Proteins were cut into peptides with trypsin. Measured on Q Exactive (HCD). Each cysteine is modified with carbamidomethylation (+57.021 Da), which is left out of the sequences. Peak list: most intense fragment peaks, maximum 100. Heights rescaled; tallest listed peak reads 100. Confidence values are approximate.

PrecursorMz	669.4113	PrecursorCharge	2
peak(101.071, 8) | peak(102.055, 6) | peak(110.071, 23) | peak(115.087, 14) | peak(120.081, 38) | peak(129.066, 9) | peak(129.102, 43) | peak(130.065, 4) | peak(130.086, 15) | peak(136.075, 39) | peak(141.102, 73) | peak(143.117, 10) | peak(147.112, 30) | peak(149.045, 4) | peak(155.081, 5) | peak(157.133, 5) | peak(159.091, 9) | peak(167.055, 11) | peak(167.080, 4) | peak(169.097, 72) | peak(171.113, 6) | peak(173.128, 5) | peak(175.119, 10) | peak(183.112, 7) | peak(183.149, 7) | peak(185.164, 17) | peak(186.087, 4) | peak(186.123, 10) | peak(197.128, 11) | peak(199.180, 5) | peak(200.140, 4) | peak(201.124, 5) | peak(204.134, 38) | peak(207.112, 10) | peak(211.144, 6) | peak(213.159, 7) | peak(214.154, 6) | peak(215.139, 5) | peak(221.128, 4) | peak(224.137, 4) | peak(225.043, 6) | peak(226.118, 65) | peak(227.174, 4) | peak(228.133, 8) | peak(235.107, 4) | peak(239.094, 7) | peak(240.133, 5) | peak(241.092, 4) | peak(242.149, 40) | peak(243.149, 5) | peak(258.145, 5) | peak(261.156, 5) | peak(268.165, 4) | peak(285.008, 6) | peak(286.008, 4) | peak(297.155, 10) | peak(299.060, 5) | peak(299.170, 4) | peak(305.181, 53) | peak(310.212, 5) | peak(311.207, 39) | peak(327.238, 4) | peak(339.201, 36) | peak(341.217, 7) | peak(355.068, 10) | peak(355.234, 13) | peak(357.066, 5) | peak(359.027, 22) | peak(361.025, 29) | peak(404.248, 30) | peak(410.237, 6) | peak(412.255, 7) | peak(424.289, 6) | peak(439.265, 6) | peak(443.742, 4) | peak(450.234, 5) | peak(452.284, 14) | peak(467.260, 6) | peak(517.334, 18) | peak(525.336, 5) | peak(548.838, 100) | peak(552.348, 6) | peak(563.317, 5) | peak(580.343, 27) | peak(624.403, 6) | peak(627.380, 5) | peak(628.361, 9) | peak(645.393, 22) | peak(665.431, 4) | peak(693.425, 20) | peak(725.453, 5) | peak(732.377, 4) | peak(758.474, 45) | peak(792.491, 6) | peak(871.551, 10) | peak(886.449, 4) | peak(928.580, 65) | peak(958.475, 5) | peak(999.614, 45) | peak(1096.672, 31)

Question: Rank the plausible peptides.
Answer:
1. AGLPAGLLQIVTGK 99%

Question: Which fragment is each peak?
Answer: 101.071 = a2; 129.066 = b2; 129.102 = y1-H2O; 130.086 = y1-NH3; 141.102 = internal PA-CO; 143.117 = internal GL-CO; 147.112 = y1; 169.097 = internal PA; 171.113 = internal GL; 173.128 = internal VT-CO; 183.112 = internal VT-H2O; 183.149 = internal LP-CO; 185.164 = internal IV-CO; 186.123 = y2-H2O; 199.180 = internal LL-CO; 201.124 = internal VT; 204.134 = y2; 211.144 = internal LP; 213.159 = internal IV; 214.154 = a3; 224.137 = b3-H2O; 226.118 = internal PAG; 227.174 = internal LL; 240.133 = internal VTG-H2O; 242.149 = b3; 258.145 = internal VTG; 268.165 = internal GLP; 305.181 = y3; 311.207 = a4; 339.201 = b4; 341.217 = internal QIV; 355.234 = internal LLQ; 404.248 = y4; 410.237 = b5; 412.255 = internal GLLQ; 439.265 = a6; 452.284 = internal PAGLL; 467.260 = b6; 517.334 = y5; 548.838 = y11++; 552.348 = a7; 580.343 = b7; 627.380 = y6-H2O; 628.361 = y6-NH3; 645.393 = y6; 665.431 = a8; 693.425 = b8; 758.474 = y7; 871.551 = y8; 928.580 = y9; 999.614 = y10; 1096.672 = y11